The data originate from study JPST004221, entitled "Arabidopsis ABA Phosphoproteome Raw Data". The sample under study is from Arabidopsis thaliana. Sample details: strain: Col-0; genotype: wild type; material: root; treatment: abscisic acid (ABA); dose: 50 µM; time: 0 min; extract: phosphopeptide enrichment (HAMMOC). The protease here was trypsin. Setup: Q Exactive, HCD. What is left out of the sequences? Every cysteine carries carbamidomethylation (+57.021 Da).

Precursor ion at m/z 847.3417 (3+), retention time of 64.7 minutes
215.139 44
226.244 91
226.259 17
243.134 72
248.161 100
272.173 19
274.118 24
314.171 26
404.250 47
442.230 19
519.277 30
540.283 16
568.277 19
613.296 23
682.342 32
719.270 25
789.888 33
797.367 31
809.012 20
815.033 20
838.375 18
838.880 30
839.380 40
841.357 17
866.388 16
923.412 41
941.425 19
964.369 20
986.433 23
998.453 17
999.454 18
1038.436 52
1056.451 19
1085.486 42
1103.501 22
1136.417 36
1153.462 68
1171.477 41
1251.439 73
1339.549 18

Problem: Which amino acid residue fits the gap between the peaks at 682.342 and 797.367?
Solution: The observed gap, 115.025, agrees with the residue mass of aspartate (D), 115.027.

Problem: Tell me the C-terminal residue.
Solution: K (lysine).

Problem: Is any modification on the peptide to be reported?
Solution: Yes. Modification entry: phosphorylation on S17.

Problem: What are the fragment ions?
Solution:
mz,ion
215.139,a(2)
243.134,b(2)
248.161,y(2)
274.118,int SW
314.171,b(3)
404.250,y(4)
442.230,b(4)
519.277,y(5)
613.296,b(6)
682.342,y(6)
719.270,y(12)(2+)
797.367,y(7)
866.388,y(8)-H3PO4
923.412,y(9)-H3PO4
964.369,y(8)
998.453,b(11)-H2O
999.454,b(11)-H2O iso1
1038.436,y(10)-H3PO4
1085.486,b(12)-H2O
1103.501,b(12)
1136.417,y(10)
1153.462,y(11)-H3PO4
1251.439,y(11)
1339.549,y(12)-H3PO4

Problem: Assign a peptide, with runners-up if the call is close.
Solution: LEAQGNSTGGTSWDDGS[Phospho]DYDGVTK (99%)